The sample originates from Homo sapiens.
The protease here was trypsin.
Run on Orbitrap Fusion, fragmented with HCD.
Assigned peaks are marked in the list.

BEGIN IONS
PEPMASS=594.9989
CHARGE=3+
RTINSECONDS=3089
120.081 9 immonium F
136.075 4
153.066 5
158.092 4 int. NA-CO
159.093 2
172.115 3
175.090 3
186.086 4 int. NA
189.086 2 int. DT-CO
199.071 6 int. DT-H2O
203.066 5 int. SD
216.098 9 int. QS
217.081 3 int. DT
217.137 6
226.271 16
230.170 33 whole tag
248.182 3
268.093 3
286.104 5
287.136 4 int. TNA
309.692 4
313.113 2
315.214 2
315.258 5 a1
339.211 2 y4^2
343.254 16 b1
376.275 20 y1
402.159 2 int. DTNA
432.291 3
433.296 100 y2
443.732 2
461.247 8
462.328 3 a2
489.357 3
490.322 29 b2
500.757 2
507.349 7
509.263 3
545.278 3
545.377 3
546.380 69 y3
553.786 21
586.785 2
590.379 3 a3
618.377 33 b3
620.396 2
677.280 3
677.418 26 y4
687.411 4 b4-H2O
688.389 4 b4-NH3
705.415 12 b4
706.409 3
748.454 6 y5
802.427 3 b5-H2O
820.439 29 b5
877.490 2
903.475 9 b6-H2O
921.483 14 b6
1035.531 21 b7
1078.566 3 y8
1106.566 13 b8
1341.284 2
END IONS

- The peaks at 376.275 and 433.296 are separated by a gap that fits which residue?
  A residue mass of 57.021, that of glycine (G), matches the observed gap of 57.021.

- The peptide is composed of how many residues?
  The peptide is 12 residues long.

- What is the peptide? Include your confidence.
  #1 (tmt)-LFQSDTNAMLGK(tmt) 0.99

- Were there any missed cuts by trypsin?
  None were missed.

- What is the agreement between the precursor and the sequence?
  Theory gives m/z 594.9990; the error is then -0.2 ppm.